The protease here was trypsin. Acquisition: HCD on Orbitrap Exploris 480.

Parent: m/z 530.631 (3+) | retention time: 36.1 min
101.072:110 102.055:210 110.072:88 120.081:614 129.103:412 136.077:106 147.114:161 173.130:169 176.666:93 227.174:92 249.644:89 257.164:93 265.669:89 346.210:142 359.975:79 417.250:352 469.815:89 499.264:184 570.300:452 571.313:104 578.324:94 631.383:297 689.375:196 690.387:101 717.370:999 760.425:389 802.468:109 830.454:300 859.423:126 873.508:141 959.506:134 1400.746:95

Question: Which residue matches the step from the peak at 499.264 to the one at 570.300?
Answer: The gap is 71.036, which matches alanine (A), residue mass 71.037.

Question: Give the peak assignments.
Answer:
mz,ion
147.114,y1 +K
346.210,y3 +AQ
417.250,y4 +A
265.669,y5(2+) +L
631.383,y6 +T
760.425,y7 +E
873.508,y8 +L
499.264,b4
570.300,b5 +A
717.370,b6 +F
830.454,b7 +L
959.506,b8 +E
129.103,y1-H2O
257.164,y2-H2O
689.375,a6
101.072,imm Q
102.055,imm E
120.081,imm F

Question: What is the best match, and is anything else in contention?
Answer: NRVEAFLETLAAQK [0.99]

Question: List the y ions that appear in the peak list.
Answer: y1, y3, y4, y5, y6, y7 and y8.